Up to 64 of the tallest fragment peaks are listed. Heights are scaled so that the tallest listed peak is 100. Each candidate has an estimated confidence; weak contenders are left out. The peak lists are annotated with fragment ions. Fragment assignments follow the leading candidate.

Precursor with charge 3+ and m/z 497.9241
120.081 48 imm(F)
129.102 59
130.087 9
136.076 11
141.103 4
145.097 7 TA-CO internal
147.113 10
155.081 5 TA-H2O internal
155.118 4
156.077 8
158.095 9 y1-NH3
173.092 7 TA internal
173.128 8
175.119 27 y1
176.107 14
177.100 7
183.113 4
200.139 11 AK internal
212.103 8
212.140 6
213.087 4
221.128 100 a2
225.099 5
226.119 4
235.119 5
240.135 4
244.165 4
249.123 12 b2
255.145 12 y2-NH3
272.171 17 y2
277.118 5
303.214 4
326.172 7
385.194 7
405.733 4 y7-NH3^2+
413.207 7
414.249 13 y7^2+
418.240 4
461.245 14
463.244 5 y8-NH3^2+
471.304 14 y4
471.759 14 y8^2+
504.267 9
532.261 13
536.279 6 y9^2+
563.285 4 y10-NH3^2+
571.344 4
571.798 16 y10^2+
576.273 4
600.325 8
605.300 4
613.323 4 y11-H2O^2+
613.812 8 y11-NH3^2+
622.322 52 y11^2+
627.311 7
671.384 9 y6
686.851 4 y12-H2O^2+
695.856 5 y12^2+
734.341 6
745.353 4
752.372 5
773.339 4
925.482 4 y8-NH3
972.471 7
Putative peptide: TFTAEDRAEAKPR (0.99)
Chemical formula: C63H102N20O22; Precursor mass error: +1.8 ppm; Intensity explained: 58%; Cleavages seen: 10 of 12; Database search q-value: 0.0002; Order not fixed by the main ion series: A8-E9, A10-K11

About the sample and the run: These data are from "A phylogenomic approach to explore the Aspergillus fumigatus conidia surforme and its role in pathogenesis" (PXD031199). Sample details: material: conidial surface peptides (trypsin shaving); medium: potato dextrose agar. Proteins were digested with trypsin. The spectra were recorded on Q Exactive HF.